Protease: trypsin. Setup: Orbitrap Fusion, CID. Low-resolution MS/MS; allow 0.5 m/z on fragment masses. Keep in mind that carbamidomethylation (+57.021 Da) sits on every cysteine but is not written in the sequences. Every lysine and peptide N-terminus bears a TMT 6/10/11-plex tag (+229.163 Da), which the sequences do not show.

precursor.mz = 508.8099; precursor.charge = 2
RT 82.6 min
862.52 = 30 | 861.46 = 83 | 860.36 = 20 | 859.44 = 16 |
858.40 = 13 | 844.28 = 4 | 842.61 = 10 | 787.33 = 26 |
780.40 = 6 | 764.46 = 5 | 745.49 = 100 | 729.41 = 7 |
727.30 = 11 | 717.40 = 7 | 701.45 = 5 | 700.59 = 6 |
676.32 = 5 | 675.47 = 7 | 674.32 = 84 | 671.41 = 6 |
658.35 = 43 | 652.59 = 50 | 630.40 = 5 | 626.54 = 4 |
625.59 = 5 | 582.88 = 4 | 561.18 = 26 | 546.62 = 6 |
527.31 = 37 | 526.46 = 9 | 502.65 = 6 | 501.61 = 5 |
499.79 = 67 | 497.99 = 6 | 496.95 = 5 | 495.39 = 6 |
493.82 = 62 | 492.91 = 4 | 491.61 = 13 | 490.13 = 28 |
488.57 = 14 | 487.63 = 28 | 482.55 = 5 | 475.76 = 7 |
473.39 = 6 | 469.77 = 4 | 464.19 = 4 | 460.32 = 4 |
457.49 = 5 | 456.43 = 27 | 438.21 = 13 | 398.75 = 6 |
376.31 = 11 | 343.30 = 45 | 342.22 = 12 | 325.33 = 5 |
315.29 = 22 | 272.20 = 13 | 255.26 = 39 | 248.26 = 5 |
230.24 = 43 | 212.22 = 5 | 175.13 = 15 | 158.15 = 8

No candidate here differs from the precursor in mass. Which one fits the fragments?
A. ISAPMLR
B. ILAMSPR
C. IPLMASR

Candidate B: ILAMSPR.

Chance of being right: 99%
What each peak is: 158.15 y1-NH3; 175.13 y1; 272.20 y2; 315.29 a1; 342.22 y3-NH3; 343.30 b1; 438.21 b2-H2O; 456.43 b2; 457.49 b2 isotope; 490.13 y4; 499.79 p-H2O++; 527.31 b3; 561.18 y5; 630.40 a4; 658.35 b4; 674.32 y6; 675.47 y6 isotope; 717.40 a5; 727.30 b5-H2O; 745.49 b5; 842.61 b6